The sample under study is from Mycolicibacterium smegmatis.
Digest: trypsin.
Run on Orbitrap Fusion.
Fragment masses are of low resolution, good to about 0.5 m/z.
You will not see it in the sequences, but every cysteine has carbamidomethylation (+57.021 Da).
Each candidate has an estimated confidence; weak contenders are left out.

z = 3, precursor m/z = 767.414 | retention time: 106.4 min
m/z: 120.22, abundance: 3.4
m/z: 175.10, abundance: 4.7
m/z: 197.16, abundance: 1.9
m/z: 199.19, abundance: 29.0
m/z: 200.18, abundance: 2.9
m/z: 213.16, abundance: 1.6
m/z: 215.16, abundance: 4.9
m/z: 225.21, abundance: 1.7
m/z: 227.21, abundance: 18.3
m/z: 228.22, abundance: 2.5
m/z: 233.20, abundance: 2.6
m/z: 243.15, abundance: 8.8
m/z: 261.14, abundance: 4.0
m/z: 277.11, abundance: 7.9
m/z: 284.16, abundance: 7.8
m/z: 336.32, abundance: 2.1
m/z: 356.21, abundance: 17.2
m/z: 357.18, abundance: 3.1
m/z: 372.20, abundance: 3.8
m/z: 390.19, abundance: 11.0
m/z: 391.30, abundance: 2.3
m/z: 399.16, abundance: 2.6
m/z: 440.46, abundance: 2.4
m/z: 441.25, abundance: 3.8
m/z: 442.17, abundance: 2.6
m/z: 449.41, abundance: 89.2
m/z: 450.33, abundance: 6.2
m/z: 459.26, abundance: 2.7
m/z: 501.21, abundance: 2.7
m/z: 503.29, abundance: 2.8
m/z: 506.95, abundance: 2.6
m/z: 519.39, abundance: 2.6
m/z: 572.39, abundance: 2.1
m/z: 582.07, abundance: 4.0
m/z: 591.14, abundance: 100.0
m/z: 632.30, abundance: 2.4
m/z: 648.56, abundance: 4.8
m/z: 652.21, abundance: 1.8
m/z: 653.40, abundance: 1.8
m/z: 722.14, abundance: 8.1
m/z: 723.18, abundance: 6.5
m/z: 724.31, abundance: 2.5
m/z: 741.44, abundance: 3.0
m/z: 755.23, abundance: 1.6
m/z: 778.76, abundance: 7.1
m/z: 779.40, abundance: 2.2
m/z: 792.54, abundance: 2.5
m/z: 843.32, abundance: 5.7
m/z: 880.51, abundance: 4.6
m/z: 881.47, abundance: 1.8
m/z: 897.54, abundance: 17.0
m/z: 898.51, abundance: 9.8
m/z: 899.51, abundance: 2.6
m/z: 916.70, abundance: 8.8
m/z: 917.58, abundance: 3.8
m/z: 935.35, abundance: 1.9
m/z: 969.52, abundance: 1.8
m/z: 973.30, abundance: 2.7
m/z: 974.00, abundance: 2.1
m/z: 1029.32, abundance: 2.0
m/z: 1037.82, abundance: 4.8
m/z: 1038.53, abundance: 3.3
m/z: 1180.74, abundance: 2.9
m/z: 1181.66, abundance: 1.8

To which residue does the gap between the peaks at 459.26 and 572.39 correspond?
The residue mass of leucine or isoleucine (L/I) is 113.08, which matches the gap of 113.13.

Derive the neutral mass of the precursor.
Neutral mass = 3 × (m/z − 1.00728) = 2299.220 Da.

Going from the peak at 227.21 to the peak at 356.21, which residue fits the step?
Observed difference: 129.00. Matching residue: glutamate (E). Residue mass: 129.04.

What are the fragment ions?
mz,ion
175.10,y1 +R
459.26,y4 +AGR
572.39,y5 +I
336.32,y6++ +V
897.54,y8 +PE
449.41,y8++
506.95,y9++ +D
1180.74,y11 +PA
591.14,y11++
648.56,y12++ +D
722.14,y13++ +F
916.70,y16++ +FEL
973.30,y17++ +L
1037.82,y18++ +E
227.21,b2 +LI
356.21,b3 +E
880.51,y8-NH3
199.19,a2
120.22,imm F
357.18,b3 isotope
881.47,y8-NH3 isotope
898.51,y8 isotope
1181.66,y11 isotope

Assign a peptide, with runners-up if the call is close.
LIELFELFDPADPEVIAGRR 99%

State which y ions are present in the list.
y1, y4, y5, y6, y8, y9, y11, y12, y13, y16, y17 and y18.

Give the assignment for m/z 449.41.
The m/z 449.41 peak is y8++, meaning the last 8 residues (PEVIAGRR), charge 2+.